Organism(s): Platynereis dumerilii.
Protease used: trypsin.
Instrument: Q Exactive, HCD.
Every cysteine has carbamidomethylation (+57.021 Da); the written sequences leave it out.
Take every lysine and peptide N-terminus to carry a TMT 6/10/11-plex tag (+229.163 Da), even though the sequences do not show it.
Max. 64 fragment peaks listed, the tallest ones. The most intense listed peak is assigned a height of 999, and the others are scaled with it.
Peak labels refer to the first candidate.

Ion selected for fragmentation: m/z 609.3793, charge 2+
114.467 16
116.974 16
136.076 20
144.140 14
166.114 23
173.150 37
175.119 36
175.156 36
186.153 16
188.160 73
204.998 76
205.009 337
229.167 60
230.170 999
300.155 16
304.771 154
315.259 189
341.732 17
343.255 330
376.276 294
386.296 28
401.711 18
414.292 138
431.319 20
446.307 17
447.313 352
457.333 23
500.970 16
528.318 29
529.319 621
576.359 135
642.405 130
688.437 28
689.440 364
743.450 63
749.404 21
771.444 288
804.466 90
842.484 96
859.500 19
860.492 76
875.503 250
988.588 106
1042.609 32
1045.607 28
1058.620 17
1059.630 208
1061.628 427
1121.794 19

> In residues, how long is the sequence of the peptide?
Peptide length = 7 residues.

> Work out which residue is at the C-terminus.
Residue: lysine (K).

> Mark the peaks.
376.28 [y1], 447.31 [y2], 576.36 [y3], 689.44 [y4], 804.47 [y5], 875.50 [y6], 343.26 [b1], 414.29 [b2], 529.32 [b3], 642.41 [b4], 771.44 [b5], 842.48 [b6], 315.26 [a1], 386.30 [a2], 743.45 [a5], 300.16 [int(ADL)], 230.17 [whole tag]

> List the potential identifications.
1. LADLEAK [0.99]

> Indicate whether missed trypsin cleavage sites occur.
No site was missed.

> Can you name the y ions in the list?
y1, y2, y3, y4, y5 and y6.